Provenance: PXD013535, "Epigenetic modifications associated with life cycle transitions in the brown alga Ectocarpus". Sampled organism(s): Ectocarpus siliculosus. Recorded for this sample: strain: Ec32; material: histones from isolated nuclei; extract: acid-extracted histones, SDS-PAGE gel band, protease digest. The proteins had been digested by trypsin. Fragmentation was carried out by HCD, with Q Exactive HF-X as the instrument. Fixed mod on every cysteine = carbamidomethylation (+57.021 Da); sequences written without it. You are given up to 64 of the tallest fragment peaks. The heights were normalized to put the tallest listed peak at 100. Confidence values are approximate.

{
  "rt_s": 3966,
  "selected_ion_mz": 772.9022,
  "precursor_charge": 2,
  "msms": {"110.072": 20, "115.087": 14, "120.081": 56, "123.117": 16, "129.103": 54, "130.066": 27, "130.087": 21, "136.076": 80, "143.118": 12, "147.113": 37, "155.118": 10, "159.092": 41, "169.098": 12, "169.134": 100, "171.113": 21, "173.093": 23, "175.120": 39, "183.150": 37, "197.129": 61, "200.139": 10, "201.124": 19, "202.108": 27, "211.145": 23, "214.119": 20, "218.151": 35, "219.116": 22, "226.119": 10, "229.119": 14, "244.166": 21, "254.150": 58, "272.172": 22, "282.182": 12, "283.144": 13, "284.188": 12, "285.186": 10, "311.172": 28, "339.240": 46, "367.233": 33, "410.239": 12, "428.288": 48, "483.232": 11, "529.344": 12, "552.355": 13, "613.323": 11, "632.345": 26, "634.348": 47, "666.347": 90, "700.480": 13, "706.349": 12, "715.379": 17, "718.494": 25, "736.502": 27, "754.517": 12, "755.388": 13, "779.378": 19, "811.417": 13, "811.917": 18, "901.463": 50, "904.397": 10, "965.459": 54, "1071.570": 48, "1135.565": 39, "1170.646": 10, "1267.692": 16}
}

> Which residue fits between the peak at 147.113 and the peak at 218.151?
Observed difference: 71.038. Matching residue: alanine (A). Residue mass: 71.037.

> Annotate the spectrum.
147.113: y1, 218.151: y2, 428.288: y4, 632.345: y6, 779.378: y7, 965.459: y8, 483.232: y8++, 1135.565: y10, 666.347: y12++, 214.119: b3, 311.172: b4, 410.239: b5, 129.103: y1-H2O, 130.087: y1-NH3, 200.139: y2-H2O, 201.124: y2-NH3, 715.379: y7-CH4SO, 901.463: y8-CH4SO, 1071.570: y10-CH4SO, 1267.692: y12-CH4SO, 634.348: y12-CH4SO++, 254.150: internal GVP, 282.182: internal PIA, 367.233: internal PVGI, 159.092: immonium W

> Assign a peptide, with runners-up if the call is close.
GGVPVGIWM[+15.9949]GM[+15.9949]PIAK, 99%